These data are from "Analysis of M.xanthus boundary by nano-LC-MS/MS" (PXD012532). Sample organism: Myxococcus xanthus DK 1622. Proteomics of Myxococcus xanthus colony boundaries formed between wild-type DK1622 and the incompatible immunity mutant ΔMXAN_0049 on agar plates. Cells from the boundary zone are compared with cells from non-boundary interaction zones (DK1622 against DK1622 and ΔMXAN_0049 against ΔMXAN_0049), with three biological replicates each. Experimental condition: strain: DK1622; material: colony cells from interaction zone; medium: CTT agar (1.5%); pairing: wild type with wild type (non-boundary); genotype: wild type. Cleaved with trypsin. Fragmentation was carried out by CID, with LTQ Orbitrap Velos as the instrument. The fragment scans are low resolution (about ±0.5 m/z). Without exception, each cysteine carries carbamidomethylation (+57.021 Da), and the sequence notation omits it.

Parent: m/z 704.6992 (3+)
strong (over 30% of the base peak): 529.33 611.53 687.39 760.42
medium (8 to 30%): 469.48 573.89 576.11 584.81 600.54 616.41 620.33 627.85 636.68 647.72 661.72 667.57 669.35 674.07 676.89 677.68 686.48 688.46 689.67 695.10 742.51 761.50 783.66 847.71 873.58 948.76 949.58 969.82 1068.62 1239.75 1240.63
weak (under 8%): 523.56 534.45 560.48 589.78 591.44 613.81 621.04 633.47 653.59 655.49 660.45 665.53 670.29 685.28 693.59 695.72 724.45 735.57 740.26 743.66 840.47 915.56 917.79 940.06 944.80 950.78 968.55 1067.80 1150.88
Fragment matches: [(523.56, "y10++"), (529.33, "y4+"), (534.45, "b11++"), (576.11, "b12-H2O++"), (584.81, "b12++"), (611.53, "b13-H2O++"), (616.41, "y5+"), (620.33, "b13++"), (676.89, "b14++"), (760.42, "y7+"), (761.50, "y7+ isotope"), (783.66, "b17-H2O++"), (840.47, "b9+"), (873.58, "y8+"), (949.58, "y19-H2O++"), (968.55, "b10+"), (969.82, "b20++"), (1239.75, "b13+"), (1240.63, "b13+ isotope")]
Assignment: VPAEGGTVEQVTALGSSPAWR
Probability: 90%
Mods: none | Theoretical neutral mass: 2111.0647 Da | Precursor mass error: +5.2 ppm | Matched intensity: 54% | Bonds covered: 9 of 20 | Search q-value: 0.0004 | Species: Myxococcus xanthus | Observed mass: 2111.076 Da